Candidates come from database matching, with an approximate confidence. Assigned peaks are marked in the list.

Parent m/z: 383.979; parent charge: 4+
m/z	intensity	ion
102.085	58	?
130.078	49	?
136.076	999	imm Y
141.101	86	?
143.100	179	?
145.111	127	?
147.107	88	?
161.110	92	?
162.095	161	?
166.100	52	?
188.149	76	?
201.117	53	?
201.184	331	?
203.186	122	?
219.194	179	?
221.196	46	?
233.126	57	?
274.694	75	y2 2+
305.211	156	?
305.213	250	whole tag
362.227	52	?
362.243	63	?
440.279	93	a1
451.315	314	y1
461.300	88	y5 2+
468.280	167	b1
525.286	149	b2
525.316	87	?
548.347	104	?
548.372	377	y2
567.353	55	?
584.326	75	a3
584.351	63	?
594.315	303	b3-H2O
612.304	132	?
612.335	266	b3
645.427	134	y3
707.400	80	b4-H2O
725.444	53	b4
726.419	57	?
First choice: (+304.21)-YGSIYPPK(+304.21)
ID confidence: 99%
Could also be: n/a
Mods: an iTRAQ 8-plex tag on the N-terminus and an iTRAQ 8-plex tag on K8; Chemical formula: C59[13C]14H113N15[15N]2O18; Calculated mass: 1531.8860 Da; Organism: Thermococcus eurythermalis; Residues whose order the peaks leave open: none

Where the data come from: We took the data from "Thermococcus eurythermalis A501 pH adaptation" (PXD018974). Species: Thermococcus eurythermalis. Conditions of this sample: strain: A501; material: cells; medium: Thermococcales rich medium; time: mid-exponential phase; mixed conditions: pH 4, pH 7 (control), pH 9; genome: CP008887-CP008888. Protease for the digest: trypsin. Instrument: TripleTOF 5600.